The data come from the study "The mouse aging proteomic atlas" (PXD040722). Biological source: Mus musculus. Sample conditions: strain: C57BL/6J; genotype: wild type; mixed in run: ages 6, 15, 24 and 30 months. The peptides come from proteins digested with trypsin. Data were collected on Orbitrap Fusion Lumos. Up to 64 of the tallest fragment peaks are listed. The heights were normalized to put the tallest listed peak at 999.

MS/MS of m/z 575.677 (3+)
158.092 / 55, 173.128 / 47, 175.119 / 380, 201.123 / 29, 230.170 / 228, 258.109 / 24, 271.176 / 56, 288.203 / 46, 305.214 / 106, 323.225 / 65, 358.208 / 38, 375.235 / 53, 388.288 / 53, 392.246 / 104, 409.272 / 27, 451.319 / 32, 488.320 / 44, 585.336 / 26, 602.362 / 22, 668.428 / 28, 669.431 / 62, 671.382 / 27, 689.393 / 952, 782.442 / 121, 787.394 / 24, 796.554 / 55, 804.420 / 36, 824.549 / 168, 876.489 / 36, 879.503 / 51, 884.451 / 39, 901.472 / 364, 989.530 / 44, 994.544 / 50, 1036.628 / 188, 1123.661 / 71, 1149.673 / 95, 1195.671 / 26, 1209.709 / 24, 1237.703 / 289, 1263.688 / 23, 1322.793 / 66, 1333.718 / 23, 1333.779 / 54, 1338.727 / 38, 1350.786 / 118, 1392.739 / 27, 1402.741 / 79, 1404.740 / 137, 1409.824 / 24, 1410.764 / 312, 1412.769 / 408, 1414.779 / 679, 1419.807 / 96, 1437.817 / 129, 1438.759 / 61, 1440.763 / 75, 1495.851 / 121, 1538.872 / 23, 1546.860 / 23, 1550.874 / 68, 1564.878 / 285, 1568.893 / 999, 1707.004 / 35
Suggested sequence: [TMTpro]-SK[TMTpro]PDSNLSIR, probability 99%
Modifications: a TMTpro tag on the N-terminus and a TMTpro tag on K2
Elemental formula: C62[13C]14H131N17[15N]4O23
Calculated mass: 1724.0078 Da
Explained intensity: 46%
Bond coverage: 9 of 9
Order taken from the database: none
Ions assigned: 689.393 = y(6); 175.119 = y(1); 901.472 = y(8); 1237.703 = b(6); 1036.628 = b(4); 824.549 = b(2); 1437.817 = b(8); 1350.786 = b(7); 305.214 = intact tag; 392.246 = b(1); 1419.807 = b(8)-H2O; 1123.661 = b(5); 1322.793 = a(7); 271.176 = y(2)-NH3; 796.554 = a(2); 158.092 = y(1)-NH3; 1333.779 = y(9); 375.235 = y(3); 173.128 = internal LS-CO; 288.203 = y(2); 488.320 = y(4); 884.451 = y(8)-NH3; 358.208 = y(3)-NH3; 804.420 = y(7); 201.123 = internal LS; 671.382 = y(6)-H2O; 585.336 = y(5)-NH3; 787.394 = y(7)-NH3; 1409.824 = a(8); 1209.709 = a(6); 602.362 = y(5)